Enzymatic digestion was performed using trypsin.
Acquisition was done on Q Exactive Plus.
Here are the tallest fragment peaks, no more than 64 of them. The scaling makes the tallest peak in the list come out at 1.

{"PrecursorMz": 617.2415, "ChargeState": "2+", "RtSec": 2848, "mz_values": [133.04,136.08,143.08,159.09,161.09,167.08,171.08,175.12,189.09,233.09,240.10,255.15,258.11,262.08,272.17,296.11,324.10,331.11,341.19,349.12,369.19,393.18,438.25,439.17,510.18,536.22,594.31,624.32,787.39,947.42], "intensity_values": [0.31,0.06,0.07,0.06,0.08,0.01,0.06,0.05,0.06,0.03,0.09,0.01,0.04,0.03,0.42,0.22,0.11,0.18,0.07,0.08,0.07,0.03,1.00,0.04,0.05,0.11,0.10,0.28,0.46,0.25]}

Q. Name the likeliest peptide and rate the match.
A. AADVFMC(+57.02)S(+79.97)PR (confidence 99%)

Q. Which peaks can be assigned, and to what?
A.
272.17 y2
133.04 immonium C(cam)
240.10 b3-H2O
143.08 b2
341.19 y3-H3PO4
175.12 y1
258.11 b3
439.17 y3
255.15 y2-NH3

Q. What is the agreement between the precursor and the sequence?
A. The theoretical value, m/z 617.2432, yields a relative error of -2.8 ppm.